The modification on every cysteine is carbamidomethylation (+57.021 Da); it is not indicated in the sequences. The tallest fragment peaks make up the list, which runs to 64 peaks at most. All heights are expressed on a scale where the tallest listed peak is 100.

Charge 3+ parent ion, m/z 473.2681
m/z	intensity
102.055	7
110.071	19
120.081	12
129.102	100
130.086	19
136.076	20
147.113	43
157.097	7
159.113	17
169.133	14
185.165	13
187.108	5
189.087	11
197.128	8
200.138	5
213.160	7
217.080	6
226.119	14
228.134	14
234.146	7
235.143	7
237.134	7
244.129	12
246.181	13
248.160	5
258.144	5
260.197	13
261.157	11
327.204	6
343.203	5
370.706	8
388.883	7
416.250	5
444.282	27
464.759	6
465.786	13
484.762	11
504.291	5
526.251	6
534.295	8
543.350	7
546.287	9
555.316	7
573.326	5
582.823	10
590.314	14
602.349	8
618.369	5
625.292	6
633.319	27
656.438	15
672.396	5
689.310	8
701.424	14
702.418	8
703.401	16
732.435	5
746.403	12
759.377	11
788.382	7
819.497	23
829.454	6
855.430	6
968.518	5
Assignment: EKTTIVLSGVNEK
Estimated probability: 0.98
Modifications: none | Calculated mass: 1416.7824 Da | Error: +0.0 ppm | Matched intensity: 31% | Precursor neutral mass: 1416.782 Da
Peak identities: 102.055: a1, 129.102: y1-H2O, 130.086: y1-NH3, 147.113: y1, 258.144: b2, 546.287: y5, 555.316: b5-H2O, 573.326: b5, 633.319: y6, 672.396: b6, 746.403: y7

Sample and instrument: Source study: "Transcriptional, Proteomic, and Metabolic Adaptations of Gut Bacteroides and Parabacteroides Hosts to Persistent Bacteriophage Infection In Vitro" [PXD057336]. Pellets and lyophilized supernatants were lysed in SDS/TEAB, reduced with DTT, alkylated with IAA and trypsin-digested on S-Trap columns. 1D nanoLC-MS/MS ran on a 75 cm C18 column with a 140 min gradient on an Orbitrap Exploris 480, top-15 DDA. Enzyme used for proteolysis: trypsin. Run on Orbitrap Exploris 480, fragmented with HCD.